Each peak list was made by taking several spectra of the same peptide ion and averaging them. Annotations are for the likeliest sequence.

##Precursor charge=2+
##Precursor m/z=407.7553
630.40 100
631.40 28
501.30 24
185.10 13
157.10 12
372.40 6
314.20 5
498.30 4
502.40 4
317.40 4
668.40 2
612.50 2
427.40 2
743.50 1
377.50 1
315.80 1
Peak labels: 317.40 y3 +GIK, 501.30 y5 +LA, 630.40 y6 +E, 743.50 y7 +L, 372.40 y7(2+), 185.10 b2 +AL, 314.20 b3 +E, 498.30 b5 +LA, 668.40 b7 +GI, 157.10 a2, 502.40 y5 M+1, 631.40 y6 M+1
Possible identities: {"ALELAGIK": "fairly high, 85%", "AIEALVAK": "very low, 15%"}
Modifications: none
Molecular formula: C37H67N9O11
Theoretical neutral mass: 813.4960 Da
Matched intensity: 97%
Bonds covered: 5 of 7
From protein: Heat shock protein homolog pss1 (pss1, O59838)
Organism: Schizosaccharomyces pombe
Order not fixed by the main ion series: L4-A5, G6-I7

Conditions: The sample analysed here came from Schizosaccharomyces pombe. The fragments were produced by CID. MS2 resolution: low (0.5 m/z tolerance).